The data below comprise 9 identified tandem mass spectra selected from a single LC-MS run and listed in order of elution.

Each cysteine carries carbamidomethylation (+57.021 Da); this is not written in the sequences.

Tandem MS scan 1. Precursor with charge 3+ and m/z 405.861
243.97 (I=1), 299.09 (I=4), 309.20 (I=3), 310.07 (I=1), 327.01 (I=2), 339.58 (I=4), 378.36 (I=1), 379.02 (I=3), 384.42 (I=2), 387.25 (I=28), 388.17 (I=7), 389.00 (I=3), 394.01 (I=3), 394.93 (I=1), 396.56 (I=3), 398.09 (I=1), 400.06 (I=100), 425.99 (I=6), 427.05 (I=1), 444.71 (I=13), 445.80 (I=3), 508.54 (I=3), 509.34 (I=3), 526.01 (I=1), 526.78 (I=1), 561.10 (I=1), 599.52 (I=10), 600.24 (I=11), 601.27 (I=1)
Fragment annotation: [(309.20, "y5++"), (387.25, "y7++"), (400.06, "prec-H2O+++"), (599.52, "b6"), (600.24, "y5-NH3"), (601.27, "y5-NH3 isotope")]
First choice: QAGWGVM(ox)ASHR [probable]
PTMs: oxidation on M7 | Observed mass: 1214.561 Da

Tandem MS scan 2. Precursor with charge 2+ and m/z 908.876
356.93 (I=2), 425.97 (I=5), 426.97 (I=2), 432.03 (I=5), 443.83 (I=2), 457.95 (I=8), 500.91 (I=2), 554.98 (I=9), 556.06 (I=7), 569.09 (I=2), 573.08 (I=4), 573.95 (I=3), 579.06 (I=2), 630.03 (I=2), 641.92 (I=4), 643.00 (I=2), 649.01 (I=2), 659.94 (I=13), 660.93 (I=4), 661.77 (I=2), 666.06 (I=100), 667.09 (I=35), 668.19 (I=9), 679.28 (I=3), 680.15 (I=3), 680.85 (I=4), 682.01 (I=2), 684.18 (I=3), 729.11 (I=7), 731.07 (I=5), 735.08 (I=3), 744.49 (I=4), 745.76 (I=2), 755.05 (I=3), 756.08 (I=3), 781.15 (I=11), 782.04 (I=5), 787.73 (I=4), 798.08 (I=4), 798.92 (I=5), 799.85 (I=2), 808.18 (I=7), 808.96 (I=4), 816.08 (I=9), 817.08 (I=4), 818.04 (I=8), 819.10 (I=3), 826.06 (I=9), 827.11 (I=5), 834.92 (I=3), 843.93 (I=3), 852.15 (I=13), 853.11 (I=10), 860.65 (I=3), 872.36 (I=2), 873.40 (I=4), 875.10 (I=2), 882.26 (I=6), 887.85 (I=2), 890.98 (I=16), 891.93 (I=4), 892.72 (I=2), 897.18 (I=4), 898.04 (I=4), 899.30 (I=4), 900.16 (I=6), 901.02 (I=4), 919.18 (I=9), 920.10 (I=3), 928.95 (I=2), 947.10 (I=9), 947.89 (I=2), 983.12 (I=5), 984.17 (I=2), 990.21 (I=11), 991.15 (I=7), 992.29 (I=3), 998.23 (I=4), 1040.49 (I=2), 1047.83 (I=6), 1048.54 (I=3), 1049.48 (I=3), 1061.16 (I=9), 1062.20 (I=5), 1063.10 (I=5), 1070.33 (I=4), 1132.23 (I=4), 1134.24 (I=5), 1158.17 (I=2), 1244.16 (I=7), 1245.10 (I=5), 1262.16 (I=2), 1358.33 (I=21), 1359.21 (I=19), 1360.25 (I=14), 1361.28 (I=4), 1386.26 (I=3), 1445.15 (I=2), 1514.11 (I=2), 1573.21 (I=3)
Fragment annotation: [(356.93, "b3"), (425.97, "b4-H2O"), (432.03, "y3"), (554.98, "b5-H2O"), (569.09, "y4"), (573.08, "b5"), (579.06, "y10++"), (641.92, "b6-H2O"), (659.94, "b6"), (660.93, "b6 isotope"), (666.06, "y5"), (667.09, "y5 isotope"), (729.11, "b7-H2O"), (781.15, "y6"), (782.04, "y6 isotope"), (816.08, "b8-H2O"), (852.15, "y7"), (947.10, "b9-H2O"), (983.12, "y8"), (984.17, "y8 isotope"), (1070.33, "y9"), (1134.24, "b11-NH3")]
First choice: (ac)-AENSESSSMADPHQER [confident]
PTMs: acetylation on the N-terminus | Observed mass: 1815.737 Da

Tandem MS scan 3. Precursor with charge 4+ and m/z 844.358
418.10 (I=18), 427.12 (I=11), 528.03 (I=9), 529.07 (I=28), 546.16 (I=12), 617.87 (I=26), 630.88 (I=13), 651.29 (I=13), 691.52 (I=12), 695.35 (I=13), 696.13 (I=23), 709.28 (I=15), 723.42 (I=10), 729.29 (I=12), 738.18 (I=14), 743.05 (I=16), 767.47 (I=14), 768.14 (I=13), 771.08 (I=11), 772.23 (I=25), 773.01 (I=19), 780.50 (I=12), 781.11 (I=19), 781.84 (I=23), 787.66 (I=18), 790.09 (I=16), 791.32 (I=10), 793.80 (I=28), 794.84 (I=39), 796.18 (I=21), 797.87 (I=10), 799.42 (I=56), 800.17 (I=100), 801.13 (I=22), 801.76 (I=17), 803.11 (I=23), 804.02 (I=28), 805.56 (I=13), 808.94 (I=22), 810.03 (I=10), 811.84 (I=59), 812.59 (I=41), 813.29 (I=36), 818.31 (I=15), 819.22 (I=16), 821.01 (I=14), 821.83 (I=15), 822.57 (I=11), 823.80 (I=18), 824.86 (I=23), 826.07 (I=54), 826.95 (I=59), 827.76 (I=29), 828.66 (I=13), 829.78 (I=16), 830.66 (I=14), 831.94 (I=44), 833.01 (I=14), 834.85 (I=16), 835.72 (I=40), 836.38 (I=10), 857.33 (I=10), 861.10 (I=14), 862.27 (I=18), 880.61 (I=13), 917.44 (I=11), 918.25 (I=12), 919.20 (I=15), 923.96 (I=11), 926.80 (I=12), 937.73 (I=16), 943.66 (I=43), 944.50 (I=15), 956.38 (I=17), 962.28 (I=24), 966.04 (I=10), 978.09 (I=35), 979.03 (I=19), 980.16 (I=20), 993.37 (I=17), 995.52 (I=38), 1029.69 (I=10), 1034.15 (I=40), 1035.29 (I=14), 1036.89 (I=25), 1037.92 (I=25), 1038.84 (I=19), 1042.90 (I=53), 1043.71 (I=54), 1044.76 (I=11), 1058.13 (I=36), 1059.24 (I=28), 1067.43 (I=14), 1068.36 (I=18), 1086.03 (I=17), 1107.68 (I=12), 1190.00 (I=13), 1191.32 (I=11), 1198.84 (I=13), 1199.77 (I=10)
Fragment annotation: [(418.10, "y4"), (546.16, "y5"), (1034.15, "y9"), (1035.29, "y9 isotope"), (1036.89, "y18++")]
First choice: (ac)-MDTTDEKDPNISGQKEEDHQDEEDQPSSK [confident]
PTMs: acetylation on the N-terminus | Observed mass: 3373.403 Da

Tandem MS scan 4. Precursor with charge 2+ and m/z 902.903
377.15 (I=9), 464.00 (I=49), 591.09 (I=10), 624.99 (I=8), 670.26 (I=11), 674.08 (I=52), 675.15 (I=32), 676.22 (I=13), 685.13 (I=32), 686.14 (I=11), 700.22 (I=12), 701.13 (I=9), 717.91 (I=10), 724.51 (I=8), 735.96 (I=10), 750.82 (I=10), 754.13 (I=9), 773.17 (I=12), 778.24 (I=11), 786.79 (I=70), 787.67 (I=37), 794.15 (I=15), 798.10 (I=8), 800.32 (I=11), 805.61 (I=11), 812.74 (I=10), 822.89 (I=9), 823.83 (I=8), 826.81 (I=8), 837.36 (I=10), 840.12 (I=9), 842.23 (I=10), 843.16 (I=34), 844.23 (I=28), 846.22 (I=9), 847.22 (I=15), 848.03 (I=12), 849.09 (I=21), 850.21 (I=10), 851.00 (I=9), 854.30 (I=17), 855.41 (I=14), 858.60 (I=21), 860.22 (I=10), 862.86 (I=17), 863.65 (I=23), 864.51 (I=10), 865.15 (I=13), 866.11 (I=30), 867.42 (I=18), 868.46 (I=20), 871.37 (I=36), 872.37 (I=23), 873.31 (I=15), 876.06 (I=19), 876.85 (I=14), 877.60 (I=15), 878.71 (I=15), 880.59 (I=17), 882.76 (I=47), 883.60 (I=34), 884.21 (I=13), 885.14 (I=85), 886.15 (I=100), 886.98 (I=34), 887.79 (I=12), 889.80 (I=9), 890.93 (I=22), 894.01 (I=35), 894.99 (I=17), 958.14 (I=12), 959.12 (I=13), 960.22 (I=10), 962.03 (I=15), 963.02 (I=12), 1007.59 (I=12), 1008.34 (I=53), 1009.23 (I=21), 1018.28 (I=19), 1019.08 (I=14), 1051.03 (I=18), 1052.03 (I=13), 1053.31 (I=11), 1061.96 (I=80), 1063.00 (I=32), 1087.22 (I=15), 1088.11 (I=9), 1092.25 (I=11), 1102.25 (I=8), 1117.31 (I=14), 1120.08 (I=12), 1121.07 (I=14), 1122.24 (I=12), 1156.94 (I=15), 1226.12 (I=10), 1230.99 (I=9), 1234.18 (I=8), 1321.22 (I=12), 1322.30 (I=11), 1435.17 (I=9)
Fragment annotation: [(685.13, "y6"), (686.14, "y6 isotope"), (700.22, "b6-H2O"), (786.79, "y14++"), (837.36, "y15++"), (843.16, "y8"), (847.22, "b7"), (894.01, "prec-H2O++"), (958.14, "y9"), (1087.22, "y10"), (1088.11, "y10 isotope"), (1102.25, "b10-H2O")]
First choice: MTHNSFEDGTPTWGPK [probable]
PTMs: none | Observed mass: 1803.791 Da

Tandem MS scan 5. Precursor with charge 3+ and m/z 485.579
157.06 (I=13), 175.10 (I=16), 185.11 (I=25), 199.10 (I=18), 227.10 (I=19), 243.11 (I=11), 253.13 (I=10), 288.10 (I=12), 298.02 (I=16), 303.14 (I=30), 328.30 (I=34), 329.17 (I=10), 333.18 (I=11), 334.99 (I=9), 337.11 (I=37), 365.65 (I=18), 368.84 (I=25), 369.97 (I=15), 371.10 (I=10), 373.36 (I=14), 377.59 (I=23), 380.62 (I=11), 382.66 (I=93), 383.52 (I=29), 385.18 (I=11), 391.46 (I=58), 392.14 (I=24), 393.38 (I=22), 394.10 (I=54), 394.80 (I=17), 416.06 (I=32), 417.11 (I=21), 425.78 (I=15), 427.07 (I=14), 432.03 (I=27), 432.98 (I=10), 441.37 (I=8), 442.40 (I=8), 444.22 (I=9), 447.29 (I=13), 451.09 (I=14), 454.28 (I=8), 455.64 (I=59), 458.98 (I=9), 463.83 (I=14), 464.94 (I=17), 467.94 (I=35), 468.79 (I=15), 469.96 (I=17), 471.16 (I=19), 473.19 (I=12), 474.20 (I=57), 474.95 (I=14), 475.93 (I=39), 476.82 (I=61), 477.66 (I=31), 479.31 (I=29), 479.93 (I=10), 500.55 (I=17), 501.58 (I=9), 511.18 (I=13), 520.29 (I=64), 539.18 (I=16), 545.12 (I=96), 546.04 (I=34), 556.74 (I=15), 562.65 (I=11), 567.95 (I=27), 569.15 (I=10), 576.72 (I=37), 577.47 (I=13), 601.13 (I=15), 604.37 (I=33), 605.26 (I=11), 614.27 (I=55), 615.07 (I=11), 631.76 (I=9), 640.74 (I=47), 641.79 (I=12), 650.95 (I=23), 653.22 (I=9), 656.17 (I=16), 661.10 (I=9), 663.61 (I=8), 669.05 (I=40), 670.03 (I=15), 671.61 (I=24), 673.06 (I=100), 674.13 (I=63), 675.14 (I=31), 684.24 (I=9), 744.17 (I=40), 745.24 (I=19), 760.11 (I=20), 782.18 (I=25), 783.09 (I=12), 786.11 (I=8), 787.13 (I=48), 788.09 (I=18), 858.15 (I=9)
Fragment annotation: [(175.10, "y1"), (303.14, "y2"), (334.99, "b6++"), (391.46, "b7++"), (394.10, "y6++"), (416.06, "y3"), (444.22, "y7++"), (455.64, "b8++"), (520.29, "b9++"), (545.12, "y4"), (546.04, "y4 isotope"), (576.72, "b10++"), (640.74, "b11++"), (669.05, "b6"), (670.03, "b6 isotope"), (673.06, "y5"), (782.18, "b7"), (783.09, "b7 isotope")]
First choice: DHSDITLQELQR [confident]
PTMs: none | Observed mass: 1453.715 Da

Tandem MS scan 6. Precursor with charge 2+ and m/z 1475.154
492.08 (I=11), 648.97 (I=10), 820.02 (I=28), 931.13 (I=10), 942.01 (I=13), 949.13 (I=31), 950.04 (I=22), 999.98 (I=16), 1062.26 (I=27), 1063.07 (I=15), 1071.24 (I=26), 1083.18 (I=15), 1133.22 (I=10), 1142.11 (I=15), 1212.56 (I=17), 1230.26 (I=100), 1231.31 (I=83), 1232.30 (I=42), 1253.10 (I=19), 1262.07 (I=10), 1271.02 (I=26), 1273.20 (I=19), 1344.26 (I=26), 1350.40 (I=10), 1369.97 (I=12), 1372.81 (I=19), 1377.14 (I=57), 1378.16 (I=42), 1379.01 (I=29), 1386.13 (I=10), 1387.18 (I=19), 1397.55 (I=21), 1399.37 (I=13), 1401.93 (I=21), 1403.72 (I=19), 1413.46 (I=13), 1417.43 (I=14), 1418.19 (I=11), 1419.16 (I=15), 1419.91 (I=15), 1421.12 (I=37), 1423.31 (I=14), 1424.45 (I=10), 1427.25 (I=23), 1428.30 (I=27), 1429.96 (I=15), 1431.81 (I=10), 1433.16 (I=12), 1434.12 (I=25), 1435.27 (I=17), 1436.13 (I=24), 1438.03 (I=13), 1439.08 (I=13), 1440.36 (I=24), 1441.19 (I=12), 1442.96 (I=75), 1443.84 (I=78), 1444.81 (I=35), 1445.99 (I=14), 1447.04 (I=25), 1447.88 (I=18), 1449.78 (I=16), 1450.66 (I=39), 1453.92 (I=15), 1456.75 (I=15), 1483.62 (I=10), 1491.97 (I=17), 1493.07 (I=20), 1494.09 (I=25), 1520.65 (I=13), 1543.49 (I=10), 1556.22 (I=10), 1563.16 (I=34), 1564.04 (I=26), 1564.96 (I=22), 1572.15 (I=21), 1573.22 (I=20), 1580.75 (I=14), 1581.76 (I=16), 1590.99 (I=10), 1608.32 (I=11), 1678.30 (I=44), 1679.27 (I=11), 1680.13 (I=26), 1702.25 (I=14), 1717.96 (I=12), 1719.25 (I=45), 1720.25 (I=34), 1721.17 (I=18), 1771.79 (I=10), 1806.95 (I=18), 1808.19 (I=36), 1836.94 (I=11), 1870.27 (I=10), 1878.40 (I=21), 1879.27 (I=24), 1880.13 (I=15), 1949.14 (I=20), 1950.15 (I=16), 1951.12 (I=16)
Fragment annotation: [(492.08, "y4"), (820.02, "y8"), (949.13, "y9"), (950.04, "y9 isotope"), (1062.26, "y10"), (1063.07, "y10 isotope"), (1071.24, "b10"), (1133.22, "y11"), (1142.11, "b11"), (1230.26, "y12"), (1231.31, "y12 isotope"), (1377.14, "y13"), (1378.16, "y13 isotope"), (1678.30, "y16"), (1679.27, "y16 isotope"), (1719.25, "b16"), (1720.25, "b16 isotope"), (1878.40, "y18"), (1879.27, "y18 isotope")]
First choice: LGLSIEEEEAAEDADM(ox)PALEEAGAEESK [confident]
PTMs: oxidation on M16 | Observed mass: 2948.293 Da

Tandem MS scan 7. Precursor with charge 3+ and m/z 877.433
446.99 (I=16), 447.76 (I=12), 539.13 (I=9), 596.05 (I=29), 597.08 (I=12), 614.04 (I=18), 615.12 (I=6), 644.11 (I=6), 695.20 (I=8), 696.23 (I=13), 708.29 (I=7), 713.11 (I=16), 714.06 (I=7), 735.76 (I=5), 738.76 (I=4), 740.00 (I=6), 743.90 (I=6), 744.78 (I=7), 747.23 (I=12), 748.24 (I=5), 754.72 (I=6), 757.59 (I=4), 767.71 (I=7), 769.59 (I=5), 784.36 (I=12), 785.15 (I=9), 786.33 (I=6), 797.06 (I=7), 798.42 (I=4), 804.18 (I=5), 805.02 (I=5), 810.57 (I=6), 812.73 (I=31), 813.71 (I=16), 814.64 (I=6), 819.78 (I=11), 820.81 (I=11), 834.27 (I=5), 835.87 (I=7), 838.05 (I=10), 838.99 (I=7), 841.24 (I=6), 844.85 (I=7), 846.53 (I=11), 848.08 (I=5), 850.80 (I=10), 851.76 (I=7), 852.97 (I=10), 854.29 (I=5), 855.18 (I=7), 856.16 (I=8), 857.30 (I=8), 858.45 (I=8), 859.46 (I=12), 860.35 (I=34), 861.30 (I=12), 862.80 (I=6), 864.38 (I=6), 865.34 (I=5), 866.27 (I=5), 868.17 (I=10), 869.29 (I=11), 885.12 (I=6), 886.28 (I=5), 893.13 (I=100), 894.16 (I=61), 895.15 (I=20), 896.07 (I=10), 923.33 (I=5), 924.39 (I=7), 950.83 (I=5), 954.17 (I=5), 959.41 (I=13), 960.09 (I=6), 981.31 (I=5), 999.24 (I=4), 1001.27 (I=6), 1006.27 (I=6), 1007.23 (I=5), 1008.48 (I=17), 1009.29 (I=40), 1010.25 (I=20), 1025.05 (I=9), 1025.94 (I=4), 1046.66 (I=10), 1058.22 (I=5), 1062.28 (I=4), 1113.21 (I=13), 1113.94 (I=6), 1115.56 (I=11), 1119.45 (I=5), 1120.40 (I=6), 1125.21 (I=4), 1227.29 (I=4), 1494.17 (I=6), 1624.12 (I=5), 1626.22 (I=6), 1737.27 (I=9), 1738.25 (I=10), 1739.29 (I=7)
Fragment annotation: [(446.99, "y8++"), (539.13, "y4"), (596.05, "y5"), (614.04, "b6"), (615.12, "b6 isotope"), (695.20, "y6 or b7-H2O"), (696.23, "b7-NH3"), (713.11, "b7"), (714.06, "b7 isotope"), (747.23, "b15++"), (784.36, "b8"), (812.73, "b16++"), (844.85, "y15++"), (860.35, "b17-H2O++"), (868.17, "b9-NH3"), (869.29, "b17++"), (885.12, "b9"), (893.13, "y8"), (894.16, "y8 isotope"), (959.41, "y18++ or b19-H2O++"), (981.31, "b11-H2O"), (999.24, "b11"), (1006.27, "y9"), (1007.23, "y9 isotope"), (1009.29, "y19++ or b20-H2O++"), (1046.66, "b21++"), (1058.22, "y20++"), (1115.56, "y21++")]
First choice: TSLVNVVATGGYSEDMIPTVGFNMK [confident]
PTMs: none | Observed mass: 2629.277 Da

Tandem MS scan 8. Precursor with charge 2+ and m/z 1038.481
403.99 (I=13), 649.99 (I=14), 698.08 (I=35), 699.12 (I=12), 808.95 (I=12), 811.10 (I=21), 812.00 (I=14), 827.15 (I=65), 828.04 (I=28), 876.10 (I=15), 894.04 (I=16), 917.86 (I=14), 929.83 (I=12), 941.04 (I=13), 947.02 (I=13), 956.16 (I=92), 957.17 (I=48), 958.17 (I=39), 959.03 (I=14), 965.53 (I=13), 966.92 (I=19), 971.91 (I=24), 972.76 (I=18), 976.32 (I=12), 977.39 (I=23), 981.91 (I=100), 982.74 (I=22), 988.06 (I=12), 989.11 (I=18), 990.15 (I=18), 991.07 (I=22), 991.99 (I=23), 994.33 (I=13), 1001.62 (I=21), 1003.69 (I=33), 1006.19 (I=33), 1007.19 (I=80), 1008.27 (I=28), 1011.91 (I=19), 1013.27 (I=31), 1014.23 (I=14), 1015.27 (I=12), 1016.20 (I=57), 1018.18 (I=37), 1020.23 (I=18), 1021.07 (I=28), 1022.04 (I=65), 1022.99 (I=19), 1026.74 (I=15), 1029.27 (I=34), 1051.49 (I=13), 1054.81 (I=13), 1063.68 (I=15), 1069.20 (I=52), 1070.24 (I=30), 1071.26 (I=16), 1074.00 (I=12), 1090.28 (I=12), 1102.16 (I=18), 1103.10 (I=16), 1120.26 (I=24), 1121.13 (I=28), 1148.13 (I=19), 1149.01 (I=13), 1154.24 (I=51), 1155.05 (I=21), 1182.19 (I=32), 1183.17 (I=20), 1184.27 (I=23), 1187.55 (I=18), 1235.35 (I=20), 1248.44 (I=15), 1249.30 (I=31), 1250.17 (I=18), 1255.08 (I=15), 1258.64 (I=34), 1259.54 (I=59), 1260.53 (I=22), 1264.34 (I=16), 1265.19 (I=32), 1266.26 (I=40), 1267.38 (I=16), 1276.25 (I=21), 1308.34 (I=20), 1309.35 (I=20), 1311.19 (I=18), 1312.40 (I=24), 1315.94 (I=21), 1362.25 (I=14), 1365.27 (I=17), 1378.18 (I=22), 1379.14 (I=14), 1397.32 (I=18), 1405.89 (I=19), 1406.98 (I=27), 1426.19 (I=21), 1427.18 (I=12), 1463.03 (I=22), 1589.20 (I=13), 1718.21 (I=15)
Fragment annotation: [(403.99, "y4"), (649.99, "b6"), (698.08, "y6"), (699.12, "y6 isotope"), (827.15, "y7"), (828.04, "y7 isotope"), (876.10, "b8-H2O"), (894.04, "b8"), (956.16, "y8"), (957.17, "y8 isotope"), (989.11, "b9-H2O"), (1007.19, "b9"), (1008.27, "b9 isotope"), (1029.27, "prec-H2O++"), (1069.20, "y9"), (1070.24, "y9 isotope"), (1120.26, "b10"), (1182.19, "y10"), (1183.17, "y10 isotope"), (1249.30, "b11"), (1250.17, "b11 isotope")]
First choice: ATGQEYDELLEEFM(ox)SAVK [probable]
PTMs: oxidation on M14 | Observed mass: 2074.947 Da

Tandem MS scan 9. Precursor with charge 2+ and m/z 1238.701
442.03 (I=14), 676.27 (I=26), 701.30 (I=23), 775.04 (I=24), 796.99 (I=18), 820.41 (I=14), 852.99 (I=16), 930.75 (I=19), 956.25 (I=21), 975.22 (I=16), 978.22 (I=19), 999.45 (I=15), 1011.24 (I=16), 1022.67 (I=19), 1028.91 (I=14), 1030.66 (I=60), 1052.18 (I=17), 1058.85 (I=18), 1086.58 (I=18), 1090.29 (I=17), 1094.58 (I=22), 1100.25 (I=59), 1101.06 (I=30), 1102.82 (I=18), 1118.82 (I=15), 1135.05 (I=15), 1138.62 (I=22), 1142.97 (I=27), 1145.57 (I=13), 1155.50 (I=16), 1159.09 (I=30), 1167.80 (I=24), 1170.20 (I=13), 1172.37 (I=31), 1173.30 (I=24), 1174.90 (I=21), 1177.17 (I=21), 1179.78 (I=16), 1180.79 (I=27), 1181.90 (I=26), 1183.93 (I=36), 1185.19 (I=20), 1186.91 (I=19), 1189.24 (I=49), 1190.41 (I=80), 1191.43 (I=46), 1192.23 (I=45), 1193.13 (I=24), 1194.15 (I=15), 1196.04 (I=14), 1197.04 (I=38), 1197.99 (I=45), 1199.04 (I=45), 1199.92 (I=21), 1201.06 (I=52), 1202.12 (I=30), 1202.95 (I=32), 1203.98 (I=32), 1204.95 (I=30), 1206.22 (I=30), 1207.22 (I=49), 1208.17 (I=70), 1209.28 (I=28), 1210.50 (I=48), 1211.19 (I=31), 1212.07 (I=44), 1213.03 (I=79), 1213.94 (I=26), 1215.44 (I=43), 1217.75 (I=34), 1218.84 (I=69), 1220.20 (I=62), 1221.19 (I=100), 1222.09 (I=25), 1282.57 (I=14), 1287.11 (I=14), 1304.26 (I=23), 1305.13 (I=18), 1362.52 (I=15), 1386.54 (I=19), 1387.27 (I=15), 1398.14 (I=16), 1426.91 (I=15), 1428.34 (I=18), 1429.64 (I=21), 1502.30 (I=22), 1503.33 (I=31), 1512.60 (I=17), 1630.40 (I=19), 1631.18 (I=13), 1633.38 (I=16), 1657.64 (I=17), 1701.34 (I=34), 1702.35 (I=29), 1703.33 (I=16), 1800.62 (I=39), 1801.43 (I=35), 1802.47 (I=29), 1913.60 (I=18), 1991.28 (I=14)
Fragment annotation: [(676.27, "b6"), (701.30, "y6"), (775.04, "b7"), (956.25, "y9"), (975.22, "b9"), (1090.29, "b10"), (1118.82, "y21++"), (1155.50, "y11-NH3"), (1172.37, "y11"), (1173.30, "y11 isotope"), (1189.24, "b11"), (1304.26, "b12"), (1305.13, "b12 isotope"), (1386.54, "y13"), (1630.40, "y15"), (1800.62, "y17"), (1801.43, "y17 isotope"), (1913.60, "y18")]
First choice: (pyro)-QKPLLIVAEDVDSEALATLILNK [confident]
PTMs: cyclisation to pyroglutamate on the N-terminus | Observed mass: 2475.387 Da

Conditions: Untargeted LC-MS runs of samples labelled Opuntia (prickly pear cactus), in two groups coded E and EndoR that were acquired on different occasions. Proteolysis was carried out with trypsin. The peptide ions were fragmented by CID. Fragments were measured at unit resolution, so match them within 0.5 m/z.